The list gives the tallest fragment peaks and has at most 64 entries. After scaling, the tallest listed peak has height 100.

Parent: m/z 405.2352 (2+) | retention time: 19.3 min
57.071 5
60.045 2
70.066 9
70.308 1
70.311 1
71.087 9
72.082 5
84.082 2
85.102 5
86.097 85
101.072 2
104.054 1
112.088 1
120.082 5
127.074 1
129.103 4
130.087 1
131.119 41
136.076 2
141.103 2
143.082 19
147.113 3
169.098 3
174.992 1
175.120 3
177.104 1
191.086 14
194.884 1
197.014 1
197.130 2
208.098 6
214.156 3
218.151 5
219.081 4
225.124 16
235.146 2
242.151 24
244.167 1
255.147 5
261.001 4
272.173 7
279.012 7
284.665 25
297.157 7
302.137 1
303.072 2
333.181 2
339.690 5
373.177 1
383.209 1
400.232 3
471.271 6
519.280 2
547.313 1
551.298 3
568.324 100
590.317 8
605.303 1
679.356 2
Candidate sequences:
1. LQPAQPR: 99%
Molecular formula: C35H60N12O10 | Mass error: +0.4 ppm | Intensity explained: 63% | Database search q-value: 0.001 | Neutral mass: 808.456 Da
Annotation:
m/z 568.324: y5
m/z 86.097: imm. L/I
m/z 284.665: y5++
m/z 242.151: b2
m/z 225.124: b2-NH3
m/z 70.066: imm. P
m/z 297.157: internal QPA
m/z 272.173: y2
m/z 471.271: y4
m/z 255.147: y2-NH3
m/z 214.156: a2
m/z 400.232: y3
m/z 551.298: y5-NH3
m/z 169.098: internal PA
m/z 175.120: y1
m/z 101.072: imm. Q
m/z 141.103: internal PA-CO
m/z 679.356: y6-NH3
m/z 112.088: imm. R-NH3
m/z 383.209: y3-NH3

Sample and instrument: Digestion protease: trypsin. Recorded on Q Exactive.